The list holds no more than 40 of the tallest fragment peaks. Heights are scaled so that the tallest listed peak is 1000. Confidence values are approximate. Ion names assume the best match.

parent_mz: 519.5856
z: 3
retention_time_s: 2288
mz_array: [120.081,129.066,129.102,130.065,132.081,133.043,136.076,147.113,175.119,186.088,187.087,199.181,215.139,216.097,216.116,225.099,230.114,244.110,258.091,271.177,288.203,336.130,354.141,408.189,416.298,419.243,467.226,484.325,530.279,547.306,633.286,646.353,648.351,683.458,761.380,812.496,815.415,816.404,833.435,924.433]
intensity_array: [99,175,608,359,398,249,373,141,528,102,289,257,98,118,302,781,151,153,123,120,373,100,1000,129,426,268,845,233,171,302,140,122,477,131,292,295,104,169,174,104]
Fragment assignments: immonium C(cam) at 133.043 | y1 at 175.119 | internal GQ at 186.088 | b2 at 225.099 | internal QT at 230.114 | internal PC(+57.02) at 258.091 | y2-17 at 271.177 | y2 at 288.203 | b3-18 at 336.130 | b3 at 354.141 | y3 at 419.243 | b4 at 467.226 | y4-17 at 530.279 | y4 at 547.306 | y5 at 648.351 | y7-18 at 815.415 | y7-17 at 816.404 | y7 at 833.435
Candidate: SHELPC(+57.02)GQTQMIR, 90%
Precursor mass error: +7.3 ppm | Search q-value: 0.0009 | Neutral mass: 1555.735 Da | Termini: one end was not made by the enzyme | Order taken from the database: S1-H2, P5-C6, G7-Q8

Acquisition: Protein digestion was performed with trypsin. The instrument was Q Exactive, and the fragmentation method was HCD.